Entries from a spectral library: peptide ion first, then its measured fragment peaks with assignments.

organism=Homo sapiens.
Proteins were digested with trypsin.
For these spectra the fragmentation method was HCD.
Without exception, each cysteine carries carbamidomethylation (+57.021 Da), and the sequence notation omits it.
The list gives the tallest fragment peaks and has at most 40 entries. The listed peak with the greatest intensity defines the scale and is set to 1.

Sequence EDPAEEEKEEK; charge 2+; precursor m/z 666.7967
m/z 102.06 I 0.04 "a1"
m/z 129.10 I 0.16 "y1-H2O"
m/z 141.10 I 0.06 "PA-CO internal"
m/z 147.11 I 0.16 "y1"
m/z 167.06 I 0.15
m/z 169.10 I 0.18 "PA internal"
m/z 199.07 I 0.07
m/z 217.08 I 0.05 "a2"
m/z 225.04 I 0.05
m/z 227.07 I 0.11 "b2-H2O"
m/z 239.10 I 0.12
m/z 245.08 I 0.06 "b2"
m/z 258.15 I 0.12 "y2-H2O"
m/z 258.99 I 0.03
m/z 276.16 I 0.12 "y2"
m/z 285.01 I 0.05
m/z 298.14 I 0.14 "PAE internal"
m/z 299.07 I 0.06
m/z 324.12 I 0.12 "b3-H2O"
m/z 355.07 I 0.15
m/z 359.03 I 0.70
m/z 373.18 I 0.03
m/z 395.16 I 0.05 "b4-H2O"
m/z 427.18 I 0.05
m/z 429.09 I 0.20
m/z 533.30 I 0.07 "y4"
m/z 544.76 I 1.00 "y9++"
m/z 657.79 I 0.21 "prec-H2O++"
m/z 658.29 I 0.27 "prec-H2O++ iso1"
m/z 662.34 I 0.12 "y5"
m/z 791.38 I 0.15 "y6"
m/z 813.36 I 0.06
m/z 902.41 I 0.04 "y7-H2O"
m/z 920.43 I 0.26 "y7"
m/z 942.41 I 0.04
m/z 949.98 I 0.03
m/z 950.23 I 0.04
m/z 991.46 I 0.21 "y8"
m/z 1020.39 I 0.04
m/z 1088.51 I 0.24 "y9"
Confidence: very strong, 99%